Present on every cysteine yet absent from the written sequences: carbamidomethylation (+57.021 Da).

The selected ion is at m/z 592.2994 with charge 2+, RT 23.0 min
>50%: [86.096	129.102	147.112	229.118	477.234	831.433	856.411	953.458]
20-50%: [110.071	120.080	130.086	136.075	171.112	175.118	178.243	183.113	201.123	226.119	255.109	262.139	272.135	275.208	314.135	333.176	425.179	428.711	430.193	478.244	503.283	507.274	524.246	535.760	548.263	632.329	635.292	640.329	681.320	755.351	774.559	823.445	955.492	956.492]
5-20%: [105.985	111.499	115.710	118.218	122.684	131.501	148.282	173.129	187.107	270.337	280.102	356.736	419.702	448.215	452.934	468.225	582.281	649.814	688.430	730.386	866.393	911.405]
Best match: IDVSHEAVADK - 0.99
Elemental formula: C50H82N14O19 | Theoretical neutral mass: 1182.5881 Da | Precursor error: -3.2 ppm | Intensity explained: 41% | Cleavages seen: 8 of 10 | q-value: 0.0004 | Observed mass: 1182.584 Da | Order taken from the database: S4-H5, A7-V8
Peak annotations:
* 86.096 = imm(L/I)
* 110.071 = imm(H)
* 129.102 = y(1)-H2O
* 130.086 = y(1)-NH3
* 147.112 = y(1)
* 201.123 = a(2)
* 229.118 = b(2)
* 262.139 = y(2)
* 333.176 = y(3)
* 419.702 = y(8)-H2O++
* 425.179 = SHEA internal
* 428.711 = y(8)++
* 478.244 = y(9)++
* 503.283 = y(5)
* 535.760 = y(10)++
* 632.329 = y(6)
* 681.320 = b(6)
* 856.411 = y(8)
* 955.492 = y(9)

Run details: Taxonomy: Prevotella intermedia ATCC 25611 = DSM 20706. Experimental condition: strain: ATCC 25611; medium: brain-heart infusion and tryptic soy broth with hemin, vitamin K and cysteine; time: 24 h growth. Protein cleavage by trypsin. The data come from Orbitrap Fusion Lumos.